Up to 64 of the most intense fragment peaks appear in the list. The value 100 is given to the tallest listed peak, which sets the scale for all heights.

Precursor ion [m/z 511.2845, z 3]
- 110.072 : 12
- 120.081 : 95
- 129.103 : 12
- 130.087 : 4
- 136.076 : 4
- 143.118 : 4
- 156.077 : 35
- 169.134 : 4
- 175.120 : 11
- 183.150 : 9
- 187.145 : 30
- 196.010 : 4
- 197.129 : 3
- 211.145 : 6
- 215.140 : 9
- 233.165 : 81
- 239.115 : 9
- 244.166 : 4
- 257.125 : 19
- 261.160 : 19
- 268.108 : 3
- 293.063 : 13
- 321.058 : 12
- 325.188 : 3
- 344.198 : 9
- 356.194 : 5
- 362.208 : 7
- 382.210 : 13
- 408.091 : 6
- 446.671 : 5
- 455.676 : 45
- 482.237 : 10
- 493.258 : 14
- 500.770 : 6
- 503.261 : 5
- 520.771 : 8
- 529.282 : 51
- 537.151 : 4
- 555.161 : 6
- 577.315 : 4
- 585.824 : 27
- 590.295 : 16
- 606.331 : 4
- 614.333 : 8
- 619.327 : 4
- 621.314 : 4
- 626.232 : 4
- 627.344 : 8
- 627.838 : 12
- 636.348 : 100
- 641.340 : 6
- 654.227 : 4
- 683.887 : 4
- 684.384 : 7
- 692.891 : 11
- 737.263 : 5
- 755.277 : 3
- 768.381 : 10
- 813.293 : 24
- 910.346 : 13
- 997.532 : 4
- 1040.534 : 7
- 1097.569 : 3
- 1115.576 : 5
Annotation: {"120.081": "imm(F)", "136.076": "imm(Y)", "175.120": "y1", "187.145": "internal LT-28", "197.129": "internal LT-18", "215.140": "internal LT", "233.165": "a2", "261.160": "b2", "344.198": "b3-18", "362.208": "b3", "482.237": "y4", "500.770": "y8^2+", "520.771": "y9-17^2+", "529.282": "y9^2+", "577.315": "y10-17^2+", "585.824": "y10^2+", "621.314": "y5-17", "627.344": "y11-18^2+", "627.838": "y11-17^2+", "636.348": "y11^2+", "683.887": "y12-18^2+", "692.891": "y12^2+", "768.381": "y6-17", "1040.534": "y9-17"}
Ranking:
  FLTLGSKFRYSGR: 99%
Modified residues: none
Molecular formula: C71H110N20O18
Explained intensity: 59%
Stretches of unproven order: S6-R9, Y10-G12

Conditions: The sample derives from Homo sapiens. Proteins were proteolysed with trypsin. Peptides were fragmented with HCD.